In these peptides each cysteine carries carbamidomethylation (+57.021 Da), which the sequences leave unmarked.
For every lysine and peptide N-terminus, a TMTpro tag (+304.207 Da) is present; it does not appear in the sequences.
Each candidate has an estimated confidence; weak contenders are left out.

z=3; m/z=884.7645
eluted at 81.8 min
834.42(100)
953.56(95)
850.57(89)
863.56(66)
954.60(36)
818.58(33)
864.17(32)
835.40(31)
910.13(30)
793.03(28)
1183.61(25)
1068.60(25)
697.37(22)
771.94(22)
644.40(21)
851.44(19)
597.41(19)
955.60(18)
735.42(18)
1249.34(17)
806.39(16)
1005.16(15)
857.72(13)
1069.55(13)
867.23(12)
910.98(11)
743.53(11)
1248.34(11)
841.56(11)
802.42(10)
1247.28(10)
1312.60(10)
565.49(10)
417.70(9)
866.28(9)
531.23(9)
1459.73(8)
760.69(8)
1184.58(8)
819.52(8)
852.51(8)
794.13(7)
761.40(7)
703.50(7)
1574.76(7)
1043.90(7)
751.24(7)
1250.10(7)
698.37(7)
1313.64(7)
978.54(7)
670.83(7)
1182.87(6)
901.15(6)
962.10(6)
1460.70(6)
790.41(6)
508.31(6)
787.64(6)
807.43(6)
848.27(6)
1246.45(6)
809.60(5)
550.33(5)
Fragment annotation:
531.23	y4
644.40	y5 +L
743.53	y6 +V
953.56	y8 +PL
1068.60	y9 +D
1183.61	y10 +D
1459.73	y12 +FE
1574.76	y13 +D
910.13	y15^2 +PM[Oxidation]
978.54	y16^2 +H
550.33	b2 +NM
697.37	b3 +F
834.42	b4 +H
417.70	b4^2
597.41	b7^2 +PM[Oxidation]D
670.83	b8^2 +F
735.42	b9^2 +E
793.03	b10^2 +D
850.57	b11^2 +D
1005.16	b14^2 +PLV
841.56	b11-H2O^2
806.39	a4
1312.60	y11 or a8
698.37	b3 M+1
835.40	b4 M+1
954.60	y8 M+1
1069.55	y9 M+1
1184.58	y10 M+1
1460.70	y12 M+1
Top hit: NMFHPM[Oxidation]DFEDDPLVLNEIR [99%]
Chemical formula: C111[13C]7H179N27[15N]2O36S2 | Theoretical neutral mass: 2651.2684 Da | Precursor mass error: +1.2 ppm | Backbone bonds with an ion: 12 of 18 | Organism: Homo sapiens | Observed mass: 2651.272 Da

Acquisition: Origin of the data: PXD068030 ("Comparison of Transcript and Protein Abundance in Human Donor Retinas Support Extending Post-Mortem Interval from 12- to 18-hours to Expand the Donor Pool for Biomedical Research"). Source organism: Homo sapiens. The sample: material: retina (macular punch inferior to fovea); mixed in multiplex: post-mortem interval 12 h and 18 h, 7 donors; fraction: high pH fraction 21% acetonitrile. Protein cleavage by trypsin. Fragmentation: CID; instrument: Orbitrap Eclipse. Expect fragment mass errors of up to 0.5 m/z.